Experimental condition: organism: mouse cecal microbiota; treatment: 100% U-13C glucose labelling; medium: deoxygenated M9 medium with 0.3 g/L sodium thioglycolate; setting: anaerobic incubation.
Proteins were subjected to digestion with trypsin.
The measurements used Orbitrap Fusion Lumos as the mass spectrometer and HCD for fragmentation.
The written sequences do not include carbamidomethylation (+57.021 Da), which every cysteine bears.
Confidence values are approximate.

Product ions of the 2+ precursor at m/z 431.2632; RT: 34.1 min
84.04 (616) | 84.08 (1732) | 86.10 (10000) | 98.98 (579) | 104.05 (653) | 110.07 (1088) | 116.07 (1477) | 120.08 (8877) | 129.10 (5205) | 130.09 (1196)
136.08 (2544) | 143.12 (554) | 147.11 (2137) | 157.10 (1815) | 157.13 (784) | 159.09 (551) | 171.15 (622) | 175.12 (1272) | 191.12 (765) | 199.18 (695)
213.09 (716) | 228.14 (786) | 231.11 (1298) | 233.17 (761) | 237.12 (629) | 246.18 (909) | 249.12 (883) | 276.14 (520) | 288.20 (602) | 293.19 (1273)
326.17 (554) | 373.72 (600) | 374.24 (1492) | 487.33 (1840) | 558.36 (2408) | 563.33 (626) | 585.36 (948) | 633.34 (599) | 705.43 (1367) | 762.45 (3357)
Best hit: VGFALGAVK
Estimated probability: 99%
Modifications: none; Chemical formula: C41H68N10O10; Precursor error: -0.2 ppm; Matched intensity: 67%; Backbone bonds with an ion: 7 of 8; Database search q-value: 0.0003
Marked peaks:
immonium K-NH3: 84.08
immonium L/I: 86.10
immonium F: 120.08
a2: 129.10
y1-NH3: 130.09
y1: 147.11
b2: 157.10
internal-GAV: 228.14
y2: 246.18
internal-GFA: 276.14
y4: 374.24
y5: 487.33
y6: 558.36
y7: 705.43
y8: 762.45